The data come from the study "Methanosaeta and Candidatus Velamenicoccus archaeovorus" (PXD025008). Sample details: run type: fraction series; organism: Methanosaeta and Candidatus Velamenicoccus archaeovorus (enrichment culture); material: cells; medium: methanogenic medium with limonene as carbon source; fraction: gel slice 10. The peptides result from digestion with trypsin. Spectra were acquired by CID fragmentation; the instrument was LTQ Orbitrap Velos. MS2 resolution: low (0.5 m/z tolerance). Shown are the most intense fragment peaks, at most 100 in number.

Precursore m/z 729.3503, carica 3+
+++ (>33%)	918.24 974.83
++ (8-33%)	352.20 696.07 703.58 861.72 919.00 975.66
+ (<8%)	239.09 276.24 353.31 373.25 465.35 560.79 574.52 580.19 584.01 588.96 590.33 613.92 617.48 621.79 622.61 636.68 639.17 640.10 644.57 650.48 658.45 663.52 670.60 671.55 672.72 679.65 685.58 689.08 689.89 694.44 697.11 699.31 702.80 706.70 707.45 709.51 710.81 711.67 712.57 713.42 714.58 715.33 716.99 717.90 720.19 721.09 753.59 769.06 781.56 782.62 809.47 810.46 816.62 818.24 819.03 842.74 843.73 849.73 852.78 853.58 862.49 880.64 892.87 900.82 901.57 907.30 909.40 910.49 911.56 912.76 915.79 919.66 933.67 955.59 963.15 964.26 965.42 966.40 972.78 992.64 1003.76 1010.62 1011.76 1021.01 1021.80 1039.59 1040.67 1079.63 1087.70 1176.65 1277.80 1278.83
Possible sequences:
  THILSEEVTHEEMFENLK - 99%
Modifications: none
Calculated mass: 2185.0361 Da
Mass error: -3.2 ppm
Measured neutral mass: 2185.029 Da
Peptide ends: one end was not made by the enzyme
Peak identities: 650.48 is y_5 | 781.56 is y_6 | 910.49 is y_7 | 1039.59 is y_8 | 588.96 is y_9²⁺ | 689.08 is y_11²⁺ | 753.59 is y_12²⁺ | 861.72 is y_14²⁺ | 918.24 is y_15²⁺ | 974.83 is y_16²⁺ | 696.07 is y_17³⁺ | 239.09 is b_2 | 352.20 is b_3 | 465.35 is b_4 | 810.46 is b_7 | 1010.62 is b_9 | 703.58 is b_12²⁺ | 769.06 is b_13²⁺ | 353.31 is b_3 isotope | 782.62 is y_6 isotope | 911.56 is y_7 isotope | 1011.76 is b_9 isotope | 1040.67 is y_8 isotope